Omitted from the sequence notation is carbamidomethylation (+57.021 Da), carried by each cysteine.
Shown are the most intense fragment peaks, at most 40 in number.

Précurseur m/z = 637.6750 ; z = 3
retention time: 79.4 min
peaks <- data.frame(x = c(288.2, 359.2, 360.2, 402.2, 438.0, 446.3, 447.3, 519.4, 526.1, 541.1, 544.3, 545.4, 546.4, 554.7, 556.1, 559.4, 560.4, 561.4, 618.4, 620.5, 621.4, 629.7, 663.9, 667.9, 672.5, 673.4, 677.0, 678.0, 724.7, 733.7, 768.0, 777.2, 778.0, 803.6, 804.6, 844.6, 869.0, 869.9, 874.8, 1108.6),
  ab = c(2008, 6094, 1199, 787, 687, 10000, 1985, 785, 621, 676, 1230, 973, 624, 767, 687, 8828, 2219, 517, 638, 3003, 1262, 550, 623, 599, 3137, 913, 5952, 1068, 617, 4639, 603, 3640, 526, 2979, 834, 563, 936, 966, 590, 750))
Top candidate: GTLDM(ox)KDFLAMILSAIR - very high, 99%
Modifications: oxidation on M5
Precursor mass error: +1.4 ppm
Intensity explained: 82%
Precursor neutral mass: 1910.003 Da
Residues the ladder does not order: G1-L9
Identified fragments: 288.2 [y2] | 359.2 [y3] | 360.2 [y3 isotope] | 402.2 [y7^2+] | 438.0 [y8^2+] | 446.3 [y4] | 447.3 [y4 isotope] | 519.4 [b9^2+] | 554.7 [b10^2+] | 559.4 [y5] | 560.4 [y5 isotope] | 620.5 [b11^2+] | 667.9 [b12-H2O^2+] | 672.5 [y6] | 673.4 [y6 isotope] | 677.0 [b12^2+] | 733.7 [b13^2+] | 768.0 [b14-H2O^2+] | 777.2 [b14^2+ or b7] | 803.6 [y7 or b15-H2O^2+] | 869.0 [b16^2+] | 1108.6 [b10]

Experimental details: Organism: Cutibacterium granulosum DSM 20700. The sample was digested using trypsin. Measured on Orbitrap Fusion Lumos (CID). MS2 resolution: low (0.5 m/z tolerance).